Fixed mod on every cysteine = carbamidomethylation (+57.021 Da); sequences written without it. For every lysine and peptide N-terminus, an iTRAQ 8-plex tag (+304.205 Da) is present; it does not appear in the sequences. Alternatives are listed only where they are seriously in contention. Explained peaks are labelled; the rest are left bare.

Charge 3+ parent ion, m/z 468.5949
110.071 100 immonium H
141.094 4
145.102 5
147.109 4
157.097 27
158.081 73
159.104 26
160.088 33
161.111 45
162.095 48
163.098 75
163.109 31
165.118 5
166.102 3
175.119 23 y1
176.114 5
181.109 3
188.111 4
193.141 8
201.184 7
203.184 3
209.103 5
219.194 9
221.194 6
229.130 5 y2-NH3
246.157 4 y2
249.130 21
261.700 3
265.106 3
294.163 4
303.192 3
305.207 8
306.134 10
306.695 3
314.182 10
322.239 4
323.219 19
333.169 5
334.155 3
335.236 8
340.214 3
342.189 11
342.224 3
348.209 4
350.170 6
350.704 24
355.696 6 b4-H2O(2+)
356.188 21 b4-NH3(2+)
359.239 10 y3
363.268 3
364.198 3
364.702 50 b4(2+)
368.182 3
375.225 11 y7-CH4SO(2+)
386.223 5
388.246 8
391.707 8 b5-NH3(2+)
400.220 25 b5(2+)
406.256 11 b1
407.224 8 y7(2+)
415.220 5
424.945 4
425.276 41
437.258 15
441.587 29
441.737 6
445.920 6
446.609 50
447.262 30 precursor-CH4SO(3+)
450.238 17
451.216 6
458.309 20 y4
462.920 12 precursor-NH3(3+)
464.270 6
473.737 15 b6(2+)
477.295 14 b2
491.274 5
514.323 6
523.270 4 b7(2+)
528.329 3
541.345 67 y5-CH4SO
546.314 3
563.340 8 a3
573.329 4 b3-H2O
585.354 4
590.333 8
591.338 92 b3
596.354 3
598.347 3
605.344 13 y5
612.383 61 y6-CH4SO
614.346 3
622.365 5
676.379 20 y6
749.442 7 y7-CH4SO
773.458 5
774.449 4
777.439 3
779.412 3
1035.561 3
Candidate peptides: {"TANHAM[+15.9949]VIAR": "99%"}
Formula: C52[13C]7H102N19[15N]O17S; Precursor error: -2.1 ppm; Matched intensity: 43%; Bonds covered: 9 of 9; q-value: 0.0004; From protein: Acyl-coenzyme A oxidase N-terminal domain-containing protein (PTTT1_LOCUS38010, A0A8J9TIA5); Residues: 199-208; Precursor neutral mass: 1402.763 Da

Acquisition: Sample source (organism): Phaeodactylum tricornutum. Experimental condition: material: cells. The digesting enzyme was trypsin. Spectra were acquired on LTQ Orbitrap Velos.